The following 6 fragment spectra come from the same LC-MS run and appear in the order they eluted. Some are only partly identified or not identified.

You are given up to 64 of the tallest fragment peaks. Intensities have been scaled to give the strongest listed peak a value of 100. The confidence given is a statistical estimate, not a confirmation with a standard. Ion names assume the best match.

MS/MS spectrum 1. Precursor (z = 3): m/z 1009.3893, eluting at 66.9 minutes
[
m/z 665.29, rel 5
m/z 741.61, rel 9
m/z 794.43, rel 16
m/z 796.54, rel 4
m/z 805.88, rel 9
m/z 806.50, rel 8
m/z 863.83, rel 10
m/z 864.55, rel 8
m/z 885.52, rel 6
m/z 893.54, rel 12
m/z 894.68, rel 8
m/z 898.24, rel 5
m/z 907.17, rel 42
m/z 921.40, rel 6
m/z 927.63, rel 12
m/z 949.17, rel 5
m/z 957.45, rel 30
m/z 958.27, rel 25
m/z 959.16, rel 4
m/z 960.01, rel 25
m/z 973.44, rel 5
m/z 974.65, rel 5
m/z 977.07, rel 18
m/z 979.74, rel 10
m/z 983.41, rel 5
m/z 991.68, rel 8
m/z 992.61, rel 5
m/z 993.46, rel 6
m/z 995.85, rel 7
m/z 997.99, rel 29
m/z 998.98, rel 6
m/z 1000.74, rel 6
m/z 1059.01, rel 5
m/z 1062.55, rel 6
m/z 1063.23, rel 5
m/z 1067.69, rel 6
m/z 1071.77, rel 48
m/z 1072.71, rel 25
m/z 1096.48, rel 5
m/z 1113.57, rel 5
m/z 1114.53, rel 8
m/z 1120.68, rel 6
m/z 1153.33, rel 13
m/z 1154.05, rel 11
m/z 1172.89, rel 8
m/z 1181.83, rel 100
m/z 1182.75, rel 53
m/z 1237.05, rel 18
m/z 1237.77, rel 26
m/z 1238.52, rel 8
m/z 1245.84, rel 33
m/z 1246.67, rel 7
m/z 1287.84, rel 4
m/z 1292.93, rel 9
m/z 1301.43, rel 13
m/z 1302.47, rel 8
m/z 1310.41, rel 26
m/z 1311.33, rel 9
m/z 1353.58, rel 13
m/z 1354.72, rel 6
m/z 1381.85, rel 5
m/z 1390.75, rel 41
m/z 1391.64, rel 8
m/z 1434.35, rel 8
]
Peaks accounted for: -
Possible identities: unknown

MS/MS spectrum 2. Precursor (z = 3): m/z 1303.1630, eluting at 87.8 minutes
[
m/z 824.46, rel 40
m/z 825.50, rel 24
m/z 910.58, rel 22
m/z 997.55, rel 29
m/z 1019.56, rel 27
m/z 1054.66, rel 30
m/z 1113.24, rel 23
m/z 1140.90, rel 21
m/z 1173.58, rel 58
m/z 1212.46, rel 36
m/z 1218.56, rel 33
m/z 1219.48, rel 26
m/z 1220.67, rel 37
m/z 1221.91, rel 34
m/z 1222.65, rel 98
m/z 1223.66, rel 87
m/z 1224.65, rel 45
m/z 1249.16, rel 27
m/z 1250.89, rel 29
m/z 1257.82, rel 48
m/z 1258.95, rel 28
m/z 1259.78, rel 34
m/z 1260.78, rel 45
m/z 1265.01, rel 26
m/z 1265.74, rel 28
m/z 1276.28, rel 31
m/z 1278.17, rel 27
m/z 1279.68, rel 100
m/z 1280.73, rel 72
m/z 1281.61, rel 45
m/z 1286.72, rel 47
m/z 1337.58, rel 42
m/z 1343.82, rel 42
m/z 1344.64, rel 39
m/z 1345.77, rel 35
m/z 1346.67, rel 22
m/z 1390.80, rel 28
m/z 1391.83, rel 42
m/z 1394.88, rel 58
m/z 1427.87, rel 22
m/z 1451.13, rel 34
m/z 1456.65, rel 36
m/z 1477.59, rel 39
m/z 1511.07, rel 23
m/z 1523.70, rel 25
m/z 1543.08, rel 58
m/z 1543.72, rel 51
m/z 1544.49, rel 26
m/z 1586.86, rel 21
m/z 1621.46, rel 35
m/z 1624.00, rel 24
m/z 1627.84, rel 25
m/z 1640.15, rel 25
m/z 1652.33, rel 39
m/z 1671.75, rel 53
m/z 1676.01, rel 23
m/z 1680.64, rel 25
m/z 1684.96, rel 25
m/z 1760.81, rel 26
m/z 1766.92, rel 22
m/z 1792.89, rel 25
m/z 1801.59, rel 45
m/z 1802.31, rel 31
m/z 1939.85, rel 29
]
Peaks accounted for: -
Possible identities: unassigned

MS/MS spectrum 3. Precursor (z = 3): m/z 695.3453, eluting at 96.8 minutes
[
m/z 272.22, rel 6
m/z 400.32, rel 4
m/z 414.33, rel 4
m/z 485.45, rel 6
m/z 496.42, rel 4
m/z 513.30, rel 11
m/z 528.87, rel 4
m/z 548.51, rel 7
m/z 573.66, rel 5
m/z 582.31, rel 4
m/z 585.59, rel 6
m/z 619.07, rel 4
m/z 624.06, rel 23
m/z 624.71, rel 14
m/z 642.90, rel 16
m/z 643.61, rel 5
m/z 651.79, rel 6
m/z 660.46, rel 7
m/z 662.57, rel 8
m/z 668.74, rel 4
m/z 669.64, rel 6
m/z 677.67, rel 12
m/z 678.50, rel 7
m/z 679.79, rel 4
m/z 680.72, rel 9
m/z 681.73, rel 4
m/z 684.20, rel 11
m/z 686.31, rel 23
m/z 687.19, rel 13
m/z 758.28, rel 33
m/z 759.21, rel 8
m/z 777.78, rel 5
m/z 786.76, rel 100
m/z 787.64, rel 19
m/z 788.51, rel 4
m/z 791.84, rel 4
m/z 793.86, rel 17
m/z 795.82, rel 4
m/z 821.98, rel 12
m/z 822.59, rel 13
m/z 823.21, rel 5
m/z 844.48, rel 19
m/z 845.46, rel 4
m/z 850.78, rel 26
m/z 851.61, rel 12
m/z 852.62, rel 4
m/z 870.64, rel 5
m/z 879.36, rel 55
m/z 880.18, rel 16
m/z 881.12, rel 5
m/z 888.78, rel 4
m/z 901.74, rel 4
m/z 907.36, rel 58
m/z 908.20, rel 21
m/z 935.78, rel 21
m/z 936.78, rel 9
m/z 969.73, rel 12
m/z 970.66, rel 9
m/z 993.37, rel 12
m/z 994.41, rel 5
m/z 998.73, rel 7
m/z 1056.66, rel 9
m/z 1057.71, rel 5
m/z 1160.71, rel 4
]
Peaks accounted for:
mz,ion
651.79,y11++
786.76,y13++ +PD(cam)
821.98,y14++ +A
879.36,y15++ +N
935.78,y16++ +I
624.06,y16+++
993.37,y17++ +D
513.30,b5
844.48,b15++
969.73,b17++ +HL
642.90,y11-H2O++
Possible identities:
1) VDINAPD(cam)VDVHGPDWHLK | 0.45
2) VDINAPDVDVH(cam)GPDWHLK | 0.15
3) VDINAPDVD(cam)VHGPDWHLK | 0.05

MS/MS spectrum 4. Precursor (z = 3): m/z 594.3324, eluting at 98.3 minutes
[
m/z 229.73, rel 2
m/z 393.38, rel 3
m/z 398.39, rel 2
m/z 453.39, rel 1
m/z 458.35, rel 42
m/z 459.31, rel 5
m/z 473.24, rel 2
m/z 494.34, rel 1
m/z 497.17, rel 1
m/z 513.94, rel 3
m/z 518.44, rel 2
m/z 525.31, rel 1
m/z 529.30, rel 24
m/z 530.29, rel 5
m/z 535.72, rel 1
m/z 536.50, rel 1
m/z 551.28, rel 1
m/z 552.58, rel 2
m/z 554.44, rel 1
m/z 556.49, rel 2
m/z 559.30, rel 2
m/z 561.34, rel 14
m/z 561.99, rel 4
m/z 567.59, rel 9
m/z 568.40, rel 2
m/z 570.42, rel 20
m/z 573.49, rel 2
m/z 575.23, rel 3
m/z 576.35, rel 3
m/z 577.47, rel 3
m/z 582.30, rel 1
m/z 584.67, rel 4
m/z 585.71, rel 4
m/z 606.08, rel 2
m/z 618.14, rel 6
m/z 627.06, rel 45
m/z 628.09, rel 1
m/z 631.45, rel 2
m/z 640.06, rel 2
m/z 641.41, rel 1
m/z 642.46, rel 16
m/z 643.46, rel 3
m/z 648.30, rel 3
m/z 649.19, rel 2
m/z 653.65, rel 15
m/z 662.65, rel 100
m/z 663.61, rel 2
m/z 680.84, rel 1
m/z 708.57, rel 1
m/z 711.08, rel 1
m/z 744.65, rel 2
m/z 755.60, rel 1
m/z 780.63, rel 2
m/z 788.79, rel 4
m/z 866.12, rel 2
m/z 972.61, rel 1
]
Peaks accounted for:
mz,ion
458.35,y3 +PE(cam)R
529.30,y4 +A
642.46,y5 +L
473.24,b4
513.94,b9++
627.06,b11++ +LL
662.65,b12++ +A
561.34,b10-H2O++
618.14,b11-H2O++
653.65,b12-H2O++
570.42,b5 or b10++
459.31,y3 isotope
530.29,y4 isotope
643.46,y5 isotope
Possible identities:
1) KQSEPLEITLLAPE(cam)R | 0.70

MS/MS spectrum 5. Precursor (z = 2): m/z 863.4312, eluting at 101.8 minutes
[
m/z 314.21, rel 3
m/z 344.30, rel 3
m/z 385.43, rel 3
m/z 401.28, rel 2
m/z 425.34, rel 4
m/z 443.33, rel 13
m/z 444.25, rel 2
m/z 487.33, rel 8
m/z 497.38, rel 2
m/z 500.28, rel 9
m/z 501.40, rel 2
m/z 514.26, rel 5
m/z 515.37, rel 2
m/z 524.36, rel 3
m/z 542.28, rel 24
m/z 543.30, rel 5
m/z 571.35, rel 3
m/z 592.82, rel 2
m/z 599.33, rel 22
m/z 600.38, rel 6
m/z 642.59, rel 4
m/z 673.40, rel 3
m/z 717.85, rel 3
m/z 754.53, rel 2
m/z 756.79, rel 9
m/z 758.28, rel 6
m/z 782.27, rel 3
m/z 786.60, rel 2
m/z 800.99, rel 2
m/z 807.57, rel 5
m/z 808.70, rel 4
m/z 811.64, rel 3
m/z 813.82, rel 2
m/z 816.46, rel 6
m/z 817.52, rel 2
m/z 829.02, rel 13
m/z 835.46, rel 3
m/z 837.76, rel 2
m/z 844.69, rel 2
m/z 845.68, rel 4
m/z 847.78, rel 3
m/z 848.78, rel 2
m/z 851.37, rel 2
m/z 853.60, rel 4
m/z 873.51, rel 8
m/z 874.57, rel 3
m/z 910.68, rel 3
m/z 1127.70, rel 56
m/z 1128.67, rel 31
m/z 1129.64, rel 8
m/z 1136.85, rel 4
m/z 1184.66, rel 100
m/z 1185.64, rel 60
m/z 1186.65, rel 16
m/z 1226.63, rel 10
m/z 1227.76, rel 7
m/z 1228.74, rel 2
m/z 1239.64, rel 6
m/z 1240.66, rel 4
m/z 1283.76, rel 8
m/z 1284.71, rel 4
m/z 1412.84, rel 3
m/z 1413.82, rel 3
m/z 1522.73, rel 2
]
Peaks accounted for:
mz,ion
487.33,y5
673.40,y6 +E(cam)
786.60,y7 +L
873.51,y8 +S
1184.66,y11 +PDV
592.82,y11++
1283.76,y12 +V
642.59,y12++
1412.84,y13 +E
756.79,y14++ +V
314.21,b3 +VDV
443.33,b4 +E
542.28,b5 +V
754.53,b7 +PD
853.60,b8 +V
1239.64,b11 +SLE(cam)
1522.73,b14 +GPE
425.34,b4-H2O
524.36,b5-H2O
835.46,b8-H2O
514.26,a5
444.25,b4 isotope
543.30,b5 isotope
874.57,y8 isotope
1185.64,y11 isotope
1240.66,b11 isotope
1284.71,y12 isotope
1413.82,y13 isotope
Possible identities:
1) VDVEVPDVSLE(cam)GPEGK | 0.60
2) VDVEVPDVSLEGPE(cam)GK | 0.15

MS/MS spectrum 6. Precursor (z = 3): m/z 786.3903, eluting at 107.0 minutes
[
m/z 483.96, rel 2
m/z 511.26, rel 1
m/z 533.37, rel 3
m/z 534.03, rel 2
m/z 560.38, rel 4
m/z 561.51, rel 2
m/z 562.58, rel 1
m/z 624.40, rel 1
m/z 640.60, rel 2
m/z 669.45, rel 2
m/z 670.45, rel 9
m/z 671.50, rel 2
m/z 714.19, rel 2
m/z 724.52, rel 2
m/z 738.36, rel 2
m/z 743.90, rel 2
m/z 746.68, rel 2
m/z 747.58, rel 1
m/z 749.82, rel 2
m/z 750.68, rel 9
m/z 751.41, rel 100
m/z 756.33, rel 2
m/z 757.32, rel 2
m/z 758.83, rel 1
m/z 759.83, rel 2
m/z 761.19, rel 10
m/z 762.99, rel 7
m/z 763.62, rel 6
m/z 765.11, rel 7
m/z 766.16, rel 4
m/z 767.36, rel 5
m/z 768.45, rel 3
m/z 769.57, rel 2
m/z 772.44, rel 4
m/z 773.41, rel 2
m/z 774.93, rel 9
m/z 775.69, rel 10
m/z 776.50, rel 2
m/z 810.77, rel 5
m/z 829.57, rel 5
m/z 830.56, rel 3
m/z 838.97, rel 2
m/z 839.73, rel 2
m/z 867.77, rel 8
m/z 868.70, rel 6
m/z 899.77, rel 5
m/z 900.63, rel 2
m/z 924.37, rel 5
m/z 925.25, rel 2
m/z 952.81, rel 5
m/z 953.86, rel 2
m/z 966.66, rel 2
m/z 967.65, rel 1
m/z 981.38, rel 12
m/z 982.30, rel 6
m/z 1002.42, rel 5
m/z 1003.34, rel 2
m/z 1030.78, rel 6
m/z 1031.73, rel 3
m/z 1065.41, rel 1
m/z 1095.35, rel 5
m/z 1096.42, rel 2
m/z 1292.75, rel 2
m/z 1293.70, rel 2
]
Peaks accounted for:
mz,ion
560.38,y4
772.44,y6 +PD
829.57,y7 +G
966.66,y8 +H
640.60,y11++ +VDV
774.93,y13++ +PD(cam)
867.77,y15++ +NA
981.38,y17++ +NL
1030.78,y18++ +V
1095.35,y19++ +E
765.11,b14++
899.77,b17++ +GPD
561.51,y4 isotope
773.41,y6 isotope
830.56,y7 isotope
967.65,y8 isotope
Possible identities:
1) APEVNLNAPD(cam)VDVHGPDWNLK | 0.45
2) APEVNLNAPDVD(cam)VHGPDWNLK | 0.25

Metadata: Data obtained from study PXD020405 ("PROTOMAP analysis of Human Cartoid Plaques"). The sample was taken from Homo sapiens. Recorded for this sample: material: carotid atherosclerotic plaque tissue; clinical group: carotid atherosclerosis; method: SDS-PAGE in-gel tryptic digest, label-free LC-MS/MS; fraction: gel band 1. The protease used was trypsin. Fragmentation was carried out by CID. Fragments were measured at unit resolution, so match them within 0.5 m/z.